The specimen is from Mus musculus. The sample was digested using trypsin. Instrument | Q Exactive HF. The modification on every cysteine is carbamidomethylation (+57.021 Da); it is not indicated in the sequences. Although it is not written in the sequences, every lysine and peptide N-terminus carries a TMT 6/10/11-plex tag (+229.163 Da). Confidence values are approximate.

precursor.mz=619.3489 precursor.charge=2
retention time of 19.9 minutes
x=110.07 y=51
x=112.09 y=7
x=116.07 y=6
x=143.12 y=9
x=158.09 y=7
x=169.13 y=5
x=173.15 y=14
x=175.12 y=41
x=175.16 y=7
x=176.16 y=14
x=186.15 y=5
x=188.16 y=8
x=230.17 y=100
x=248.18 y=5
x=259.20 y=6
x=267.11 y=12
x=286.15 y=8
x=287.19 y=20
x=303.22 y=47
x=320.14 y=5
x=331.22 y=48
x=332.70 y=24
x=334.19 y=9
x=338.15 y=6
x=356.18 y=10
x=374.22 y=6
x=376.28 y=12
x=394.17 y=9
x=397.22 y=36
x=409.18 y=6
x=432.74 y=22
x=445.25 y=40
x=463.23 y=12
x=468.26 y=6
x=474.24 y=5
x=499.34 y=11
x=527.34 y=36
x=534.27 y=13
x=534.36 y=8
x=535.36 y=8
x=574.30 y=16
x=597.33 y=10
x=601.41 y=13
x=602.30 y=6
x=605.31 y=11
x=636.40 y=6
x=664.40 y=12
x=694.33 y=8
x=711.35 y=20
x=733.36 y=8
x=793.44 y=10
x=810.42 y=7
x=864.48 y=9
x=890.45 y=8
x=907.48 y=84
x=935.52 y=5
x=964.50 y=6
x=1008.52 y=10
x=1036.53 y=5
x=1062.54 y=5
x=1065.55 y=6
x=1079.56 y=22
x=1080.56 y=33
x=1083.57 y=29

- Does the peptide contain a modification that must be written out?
  No, nothing to report.

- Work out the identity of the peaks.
  y1 +R: 175.12
y3 +AQ: 374.22
y4 +A: 445.25
y5 +E: 574.30
y6 +H: 711.35
y6++: 356.18
y7 +V: 810.42
y8 +P: 907.48
b1 +T: 331.22
b3 +PV: 527.34
b4 +H: 664.40
b4++: 332.70
b5 +E: 793.44
b5++: 397.22
b6 +A: 864.48
b6++: 432.74
b7 +A: 935.52
b7++: 468.26
y1-NH3: 158.09
y2-NH3: 286.15
y6-NH3: 694.33
y8-NH3: 890.45
a1: 303.22
a3: 499.34
a4: 636.40
internal HE: 267.11
internal HEA-H2O: 320.14
internal PVH: 334.19
internal HEA: 338.15
internal HEAA: 409.18
internal PVHE: 463.23
internal PVHEA: 534.27
internal PVHEAA: 605.31
imm(H): 110.07
imm(R-NH3): 112.09
tag ion: 230.17

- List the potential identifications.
  TPVHEAAQR (firm)

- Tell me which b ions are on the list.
  b1, b3, b4, b5, b6 and b7.

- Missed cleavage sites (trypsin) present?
  No.